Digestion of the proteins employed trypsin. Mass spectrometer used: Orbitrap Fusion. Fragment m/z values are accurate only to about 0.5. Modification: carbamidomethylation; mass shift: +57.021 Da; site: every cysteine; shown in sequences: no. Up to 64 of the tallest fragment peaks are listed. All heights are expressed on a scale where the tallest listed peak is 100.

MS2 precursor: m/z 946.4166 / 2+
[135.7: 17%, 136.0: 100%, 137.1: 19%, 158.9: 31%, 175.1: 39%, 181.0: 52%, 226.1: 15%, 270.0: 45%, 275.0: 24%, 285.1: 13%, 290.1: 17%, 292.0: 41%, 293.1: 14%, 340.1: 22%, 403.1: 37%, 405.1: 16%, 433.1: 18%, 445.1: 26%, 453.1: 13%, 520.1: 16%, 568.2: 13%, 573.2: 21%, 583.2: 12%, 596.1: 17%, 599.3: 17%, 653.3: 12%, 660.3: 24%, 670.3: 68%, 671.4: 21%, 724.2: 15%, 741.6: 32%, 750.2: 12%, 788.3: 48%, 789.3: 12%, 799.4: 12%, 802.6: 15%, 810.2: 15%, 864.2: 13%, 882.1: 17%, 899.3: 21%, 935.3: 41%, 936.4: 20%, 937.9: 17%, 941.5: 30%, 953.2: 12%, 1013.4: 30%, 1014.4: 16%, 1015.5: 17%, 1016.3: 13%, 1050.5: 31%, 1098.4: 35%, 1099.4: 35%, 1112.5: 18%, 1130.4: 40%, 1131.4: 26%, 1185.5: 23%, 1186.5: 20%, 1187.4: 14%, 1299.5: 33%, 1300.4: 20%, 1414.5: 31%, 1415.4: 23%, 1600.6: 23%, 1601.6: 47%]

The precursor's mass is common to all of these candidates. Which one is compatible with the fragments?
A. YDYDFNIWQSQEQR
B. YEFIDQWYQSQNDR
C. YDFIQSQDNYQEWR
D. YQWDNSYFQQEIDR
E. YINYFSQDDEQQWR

D, i.e. YQWDNSYFQQEIDR. b and y ion matches: 1 for A, 4 for B, 2 for C, 12 for D and 3 for E.

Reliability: 99%
What each peak is: [(158.9, "imm. W"), (175.1, "y1"), (275.0, "b2-NH3"), (290.1, "y2"), (292.0, "b2"), (403.1, "y3"), (660.3, "y5"), (788.3, "y6"), (789.3, "y6 13C"), (935.3, "y7"), (936.4, "y7 13C"), (1098.4, "y8"), (1185.5, "y9"), (1186.5, "y9 13C"), (1299.5, "y10"), (1300.4, "y10 13C"), (1414.5, "y11"), (1415.4, "y11 13C"), (1600.6, "y12")]